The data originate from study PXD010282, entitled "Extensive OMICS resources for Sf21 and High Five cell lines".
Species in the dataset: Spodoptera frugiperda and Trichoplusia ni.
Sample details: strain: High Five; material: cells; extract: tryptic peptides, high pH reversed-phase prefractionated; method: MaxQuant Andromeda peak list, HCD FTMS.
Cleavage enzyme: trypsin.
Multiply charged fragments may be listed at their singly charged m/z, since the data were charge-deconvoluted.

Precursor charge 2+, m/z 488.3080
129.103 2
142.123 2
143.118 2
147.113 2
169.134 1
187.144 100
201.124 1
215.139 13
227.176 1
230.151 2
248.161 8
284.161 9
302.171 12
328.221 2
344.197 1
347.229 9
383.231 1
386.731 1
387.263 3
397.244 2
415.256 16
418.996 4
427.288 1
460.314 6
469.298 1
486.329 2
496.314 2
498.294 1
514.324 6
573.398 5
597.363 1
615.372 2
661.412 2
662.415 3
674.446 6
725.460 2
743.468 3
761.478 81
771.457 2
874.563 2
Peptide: TISTLLVTK, 0.99
Calculated monoisotopic mass: 974.6012 Da
Matched intensity: 87%
Backbone bonds with an ion: 8 of 8
Protein: Neural/ectodermal development factor IMP-L2-like (LOC113505698, A0A7E5WVW4)
Identified fragments: 129.10 y1-H2O+, 147.11 y1+, 187.14 a2+, 201.12 int IS, 215.14 b2+, 227.18 int LL, 230.15 y2-H2O+, 248.16 y2+, 284.16 b3-H2O+, 302.17 b3+, 328.22 int TLL, 347.23 y3+, 415.26 int ISTL, 460.31 y4+, 498.29 b5-H2O+, 573.40 y5+, 674.45 y6+, 743.47 y7-H2O+, 761.48 y7+, 874.56 y8+